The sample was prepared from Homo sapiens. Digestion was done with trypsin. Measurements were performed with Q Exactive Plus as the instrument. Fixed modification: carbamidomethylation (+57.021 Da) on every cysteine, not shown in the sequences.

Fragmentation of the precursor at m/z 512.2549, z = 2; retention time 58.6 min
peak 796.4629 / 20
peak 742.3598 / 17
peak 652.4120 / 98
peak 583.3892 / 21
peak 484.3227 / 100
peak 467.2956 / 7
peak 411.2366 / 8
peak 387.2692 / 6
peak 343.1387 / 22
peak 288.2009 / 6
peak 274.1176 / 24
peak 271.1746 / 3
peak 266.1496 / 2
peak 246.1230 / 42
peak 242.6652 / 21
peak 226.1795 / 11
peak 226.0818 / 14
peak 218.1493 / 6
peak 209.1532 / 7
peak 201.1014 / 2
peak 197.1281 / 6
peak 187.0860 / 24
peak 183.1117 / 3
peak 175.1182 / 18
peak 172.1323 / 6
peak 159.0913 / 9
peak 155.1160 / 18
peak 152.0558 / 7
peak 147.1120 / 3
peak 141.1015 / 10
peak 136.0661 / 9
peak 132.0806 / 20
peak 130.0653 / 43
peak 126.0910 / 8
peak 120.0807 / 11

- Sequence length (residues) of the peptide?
  A total of 8 residues.

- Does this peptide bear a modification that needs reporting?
  Yes, the peptide bears phosphorylation on S3.

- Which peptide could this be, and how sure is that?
  SWS[+79.9663]VPVIR
Assignment confidence: high

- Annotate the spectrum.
  159.0913 is immonium W | 175.1182 is y1 | 197.1281 is int VP | 242.6652 is y4(2+) | 246.1230 is a2 | 271.1746 is y2-NH3 | 274.1176 is b2 | 288.2009 is y2 | 343.1387 is b3-H3PO4 | 387.2692 is y3 | 467.2956 is y4-NH3 | 484.3227 is y4 | 583.3892 is y5 | 652.4120 is y6-H3PO4

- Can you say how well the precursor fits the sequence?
  m/z calculated: 512.2548. Resulting error: +0.2 ppm.

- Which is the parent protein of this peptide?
  DNA (cytosine-5)-methyltransferase 3A (DNMT3A, Q9Y6K1), residues 892 to 899 (not unique: other genes encoding it, 1).

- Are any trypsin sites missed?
  None were missed.

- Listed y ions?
  y1, y2, y3, y4 and y5.